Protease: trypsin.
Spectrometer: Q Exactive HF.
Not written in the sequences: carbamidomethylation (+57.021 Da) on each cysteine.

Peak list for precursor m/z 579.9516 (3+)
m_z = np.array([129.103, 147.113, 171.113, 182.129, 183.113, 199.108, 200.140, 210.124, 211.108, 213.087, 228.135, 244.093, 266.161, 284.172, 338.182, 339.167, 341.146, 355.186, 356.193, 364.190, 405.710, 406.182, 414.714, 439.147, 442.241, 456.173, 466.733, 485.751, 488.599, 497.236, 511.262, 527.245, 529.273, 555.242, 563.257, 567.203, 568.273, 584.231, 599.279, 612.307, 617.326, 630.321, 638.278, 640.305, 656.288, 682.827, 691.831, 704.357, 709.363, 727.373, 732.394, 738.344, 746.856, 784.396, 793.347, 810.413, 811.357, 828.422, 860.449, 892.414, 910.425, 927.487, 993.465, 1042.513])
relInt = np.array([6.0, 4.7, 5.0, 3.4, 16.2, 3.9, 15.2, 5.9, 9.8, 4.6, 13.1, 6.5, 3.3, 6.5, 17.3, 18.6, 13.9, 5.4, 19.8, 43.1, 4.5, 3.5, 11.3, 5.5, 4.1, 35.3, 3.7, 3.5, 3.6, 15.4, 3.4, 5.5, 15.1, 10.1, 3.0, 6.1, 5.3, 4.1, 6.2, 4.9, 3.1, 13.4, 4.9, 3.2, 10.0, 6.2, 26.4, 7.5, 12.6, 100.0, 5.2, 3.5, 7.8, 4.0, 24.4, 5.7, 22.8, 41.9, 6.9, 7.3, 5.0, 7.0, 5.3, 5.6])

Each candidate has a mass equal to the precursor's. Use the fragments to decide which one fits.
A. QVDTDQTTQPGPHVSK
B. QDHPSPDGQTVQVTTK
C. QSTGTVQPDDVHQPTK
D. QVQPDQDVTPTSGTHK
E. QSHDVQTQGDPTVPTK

QVQPDQDVTPTSGTHK, labeled D. Number of matched b and y ions: 2 for A, 2 for B, 1 for C, 17 for D and 1 for E.

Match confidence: 99%
Peaks accounted for:
m/z 727.373: y7
m/z 364.190: y7^2
m/z 828.422: y8
m/z 456.173: PDQD internal
m/z 691.831: y13^2
m/z 793.347: b7-18
m/z 811.357: b7
m/z 356.193: b3
m/z 339.167: b3-17
m/z 338.182: b3-18
m/z 200.140: a2
m/z 529.273: y5
m/z 341.146: QPD internal
m/z 630.321: y6
m/z 228.135: b2
m/z 709.363: y7-18
m/z 414.714: y8^2
m/z 555.242: PDQDV internal
m/z 656.288: PDQDVT internal
m/z 211.108: b2-17
m/z 746.856: y14-18^2
m/z 892.414: b8-18
m/z 927.487: y9
m/z 284.172: y2
m/z 244.093: DQ internal
m/z 682.827: y13-18^2
m/z 129.103: y1-18
m/z 210.124: b2-18
m/z 810.413: y8-18
m/z 1042.513: y10
m/z 355.186: y7-18^2
m/z 568.273: b5
m/z 993.465: b9-18
m/z 910.425: b8
m/z 171.113: TP-28 internal
m/z 612.307: y6-18
m/z 147.113: y1
m/z 213.087: PD internal
m/z 405.710: y8-18^2
m/z 442.241: y4
m/z 199.108: TP internal
m/z 511.262: y5-18
m/z 266.161: y2-18